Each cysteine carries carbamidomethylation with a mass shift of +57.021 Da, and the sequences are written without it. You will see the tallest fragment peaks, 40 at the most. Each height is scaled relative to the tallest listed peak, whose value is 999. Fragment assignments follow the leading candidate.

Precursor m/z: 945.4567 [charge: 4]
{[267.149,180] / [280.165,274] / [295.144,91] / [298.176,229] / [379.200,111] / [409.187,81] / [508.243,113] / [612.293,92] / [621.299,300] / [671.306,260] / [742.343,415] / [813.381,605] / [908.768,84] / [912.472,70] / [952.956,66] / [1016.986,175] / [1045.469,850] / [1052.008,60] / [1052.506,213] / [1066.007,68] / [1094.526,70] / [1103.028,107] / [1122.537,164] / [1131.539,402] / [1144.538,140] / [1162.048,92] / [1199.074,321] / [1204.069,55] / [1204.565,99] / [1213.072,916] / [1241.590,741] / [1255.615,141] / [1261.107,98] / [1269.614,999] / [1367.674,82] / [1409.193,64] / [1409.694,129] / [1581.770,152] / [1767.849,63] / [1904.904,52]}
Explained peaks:
mz,ion
379.200,y3
508.243,y4
671.306,y5
742.343,y6
813.381,y7
1045.469,y9
1144.538,y10
1241.590,y11
621.299,y11++
295.144,b2
409.187,b3
912.472,b7
1581.770,b13
1767.849,b14
1904.904,b15
952.956,b15++
1016.986,b16++
1052.506,b17++
1103.028,b18++
1131.539,b19++
1213.072,b20++
1269.614,b21++
1367.674,b23++
612.293,y11-H2O++
1122.537,b19-H2O++
1204.069,b20-H2O++
1204.565,b20-NH3++
1261.107,b21-NH3++
1409.193,b24-H2O++
1409.694,b24-NH3++
267.149,a2
280.165,internal PVT-H2O
298.176,internal PVT
Potential peptides:
1. FFNFLSRPEIQSDWHQATGYLPVTMAAYEMTK (high)
Modifications: none
Molecular formula: C174H252N42O49S2
From protein: sn-glycerol-3-phosphate-binding periplasmic protein UgpB (ugpB, Q0K995)
Protein positions: 328-359
Measured neutral mass: 3777.798 Da

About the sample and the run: The biological material was derived from Cupriavidus necator H16. The sample: strain: H16 (DSM 428); genome: GCA_000009285.2; material: whole cells; setting: chemostat steady state; medium: minimal medium, ammonium limitation (fructose carbon source); dilution rate: 0.25 per hour. Enzyme used for proteolysis: trypsin. Instrument and fragmentation method: Q Exactive HF, HCD.